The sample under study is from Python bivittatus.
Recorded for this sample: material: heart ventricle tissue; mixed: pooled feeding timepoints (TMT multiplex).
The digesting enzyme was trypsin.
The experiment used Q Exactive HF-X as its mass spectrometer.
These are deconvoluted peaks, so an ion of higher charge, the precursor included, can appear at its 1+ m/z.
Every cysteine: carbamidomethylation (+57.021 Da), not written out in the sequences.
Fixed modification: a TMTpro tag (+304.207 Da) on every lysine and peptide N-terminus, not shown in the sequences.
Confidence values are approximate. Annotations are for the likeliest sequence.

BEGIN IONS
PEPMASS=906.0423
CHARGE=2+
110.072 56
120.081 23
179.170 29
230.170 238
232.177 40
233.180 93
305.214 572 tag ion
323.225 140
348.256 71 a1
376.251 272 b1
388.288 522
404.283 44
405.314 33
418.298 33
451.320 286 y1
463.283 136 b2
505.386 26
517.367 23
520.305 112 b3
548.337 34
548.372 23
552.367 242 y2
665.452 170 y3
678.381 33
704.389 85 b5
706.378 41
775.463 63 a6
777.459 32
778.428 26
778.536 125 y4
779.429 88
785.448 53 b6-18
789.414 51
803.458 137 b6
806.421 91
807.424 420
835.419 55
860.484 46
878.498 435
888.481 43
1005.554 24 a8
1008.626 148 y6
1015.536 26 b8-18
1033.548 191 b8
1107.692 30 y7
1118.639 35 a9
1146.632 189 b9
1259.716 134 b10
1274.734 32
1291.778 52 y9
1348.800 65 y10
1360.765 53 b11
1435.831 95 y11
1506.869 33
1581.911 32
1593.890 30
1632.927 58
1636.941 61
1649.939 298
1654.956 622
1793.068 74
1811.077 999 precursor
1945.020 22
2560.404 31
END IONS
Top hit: ASGPSVTELLTK
Certainty: low, 60%
Could also be: ASGPSVTELITK - low, 40%
Observed mass: 1810.070 Da